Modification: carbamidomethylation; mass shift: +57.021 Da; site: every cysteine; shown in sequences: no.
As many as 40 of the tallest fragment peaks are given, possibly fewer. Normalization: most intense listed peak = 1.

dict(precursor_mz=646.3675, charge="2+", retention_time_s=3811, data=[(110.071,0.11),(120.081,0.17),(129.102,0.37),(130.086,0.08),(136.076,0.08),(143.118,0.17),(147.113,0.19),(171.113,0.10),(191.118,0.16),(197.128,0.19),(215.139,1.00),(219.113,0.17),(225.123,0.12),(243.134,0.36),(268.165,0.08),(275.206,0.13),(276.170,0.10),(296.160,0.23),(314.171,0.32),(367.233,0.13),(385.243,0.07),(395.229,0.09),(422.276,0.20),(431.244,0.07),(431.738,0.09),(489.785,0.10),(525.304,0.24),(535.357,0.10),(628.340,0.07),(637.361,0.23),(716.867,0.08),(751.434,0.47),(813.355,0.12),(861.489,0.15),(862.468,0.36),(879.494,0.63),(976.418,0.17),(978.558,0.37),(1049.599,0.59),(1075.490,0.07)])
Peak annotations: immonium F at 120.081; y1-H2O at 129.102; y1-NH3 at 130.086; internal-AV-CO at 143.118; y1 at 147.113; internal-AV at 171.113; a2 at 215.139; b2-H2O at 225.123; b2 at 243.134; y2 at 275.206; internal-FK at 276.170; b3-H2O at 296.160; b3 at 314.171; b4-H2O at 395.229; y3 at 422.276; y7-H2O^2 at 431.244; y7-NH3^2 at 431.738; y8^2 at 489.785; y9^2 at 525.304; y4 at 535.357; prec-H2O^2 at 637.361; y6 at 751.434; y7-H2O at 861.489; y7-NH3 at 862.468; y7 at 879.494; y8 at 978.558; y9 at 1049.599
Peptide call: EIAVQSEIFKK [high]
Chemical formula: C59H98N14O18 | Calculated monoisotopic mass: 1290.7184 Da | Matched intensity: 83% | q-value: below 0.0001 | Source protein: DNA polymerase I (polA, A0ABN3ZCW4) | Measured neutral mass: 1290.720 Da | Order not shown by the fragments: E1-I2, S6-E7

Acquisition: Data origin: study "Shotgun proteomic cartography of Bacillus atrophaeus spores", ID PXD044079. The sample was obtained from Bacillus atrophaeus ATCC 9372. Conditions of this sample: strain: ATCC 9372; material: spores; extract: SDS-PAGE single band, trypsin digest. Peptides were produced with trypsin as the protease. Which instrument? Q Exactive HF.